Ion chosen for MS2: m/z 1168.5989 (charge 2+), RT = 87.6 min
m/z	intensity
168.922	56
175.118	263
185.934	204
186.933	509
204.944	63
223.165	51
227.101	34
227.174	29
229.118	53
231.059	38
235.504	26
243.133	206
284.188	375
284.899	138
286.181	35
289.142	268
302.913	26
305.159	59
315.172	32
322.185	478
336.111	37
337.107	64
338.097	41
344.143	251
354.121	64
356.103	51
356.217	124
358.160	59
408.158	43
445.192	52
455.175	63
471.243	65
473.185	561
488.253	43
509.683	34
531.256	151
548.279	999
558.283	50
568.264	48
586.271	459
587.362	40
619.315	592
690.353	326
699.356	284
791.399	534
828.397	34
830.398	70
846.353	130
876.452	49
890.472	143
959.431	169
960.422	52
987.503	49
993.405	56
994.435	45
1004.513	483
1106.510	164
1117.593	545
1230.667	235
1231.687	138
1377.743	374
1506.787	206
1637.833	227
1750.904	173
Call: DDIEILMEFLLNVTAAPEFR
Conf.: 99%
Could also be: n/a
Formula: C106H166N24O33S
Theoretical neutral mass: 2335.1770 Da
Error: +2.7 ppm
Explained intensity: 76%
Cleavages seen: 17 of 19
Order taken from the database: P17-E18
Annotated peaks: 175.118 is y(1) | 227.101 is int. PE | 227.174 is int. IL | 229.118 is int. DI | 231.059 is b(2) | 243.133 is int. IE | 305.159 is y(2)-NH3 | 322.185 is y(2) | 344.143 is b(3) | 356.217 is int. IEI | 358.160 is int. DIE | 408.158 is int. MEF | 445.192 is a(4) | 455.175 is b(4)-H2O | 471.243 is int. DIEI | 473.185 is b(4) | 531.256 is y(4)-NH3 | 548.279 is y(4) | 568.264 is b(5)-H2O | 586.271 is b(5) | 619.315 is y(5) | 690.353 is y(6) | 699.356 is b(6) | 791.399 is y(7) | 830.398 is b(7) | 890.472 is y(8) | 959.431 is b(8) | 1004.513 is y(9) | 1106.510 is b(9) | 1117.593 is y(10) | 1230.667 is y(11) | 1377.743 is y(12) | 1506.787 is y(13) | 1637.833 is y(14) | 1750.904 is y(15)

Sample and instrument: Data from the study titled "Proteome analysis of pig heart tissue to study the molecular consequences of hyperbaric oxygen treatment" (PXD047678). Sample origin: Sus scrofa domesticus. Recorded for this sample: material: heart tissue (left ventricle); treatment: control (normobaric ventilation); extract: Triton X-100 insoluble pellet (myofilaments). enzyme=trypsin. Precursors were fragmented using HCD; instrument: Q Exactive.